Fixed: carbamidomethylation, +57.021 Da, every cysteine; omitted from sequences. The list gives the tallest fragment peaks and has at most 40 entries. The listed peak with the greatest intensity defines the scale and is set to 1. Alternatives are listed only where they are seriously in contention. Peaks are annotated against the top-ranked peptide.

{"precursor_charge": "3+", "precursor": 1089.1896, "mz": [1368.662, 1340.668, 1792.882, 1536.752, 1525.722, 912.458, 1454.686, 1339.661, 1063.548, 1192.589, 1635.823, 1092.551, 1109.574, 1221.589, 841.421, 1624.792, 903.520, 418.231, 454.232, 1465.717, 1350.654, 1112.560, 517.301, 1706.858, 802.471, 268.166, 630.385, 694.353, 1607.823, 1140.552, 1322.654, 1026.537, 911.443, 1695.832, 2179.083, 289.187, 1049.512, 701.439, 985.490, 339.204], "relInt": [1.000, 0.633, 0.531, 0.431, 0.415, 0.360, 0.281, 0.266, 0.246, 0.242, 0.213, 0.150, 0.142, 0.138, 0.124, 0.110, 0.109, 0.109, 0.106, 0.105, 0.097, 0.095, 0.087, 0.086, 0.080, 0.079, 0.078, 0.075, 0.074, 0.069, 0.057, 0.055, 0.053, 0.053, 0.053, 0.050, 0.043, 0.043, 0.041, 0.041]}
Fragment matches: no assignments
Plausible peptides: no reliable match

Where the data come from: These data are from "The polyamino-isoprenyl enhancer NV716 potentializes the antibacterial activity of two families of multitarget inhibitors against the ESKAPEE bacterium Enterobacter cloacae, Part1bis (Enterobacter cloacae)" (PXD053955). Derived from Enterobacter cloacae. The sample: strain: ATCC 23355; material: cell lysate; extract: streptavidin enrichment of click-labelled proteins. The proteins underwent trypsin digestion. Recorded on Q Exactive Plus. Where isotope peaks gave a fragment's charge, it was converted to its singly charged m/z.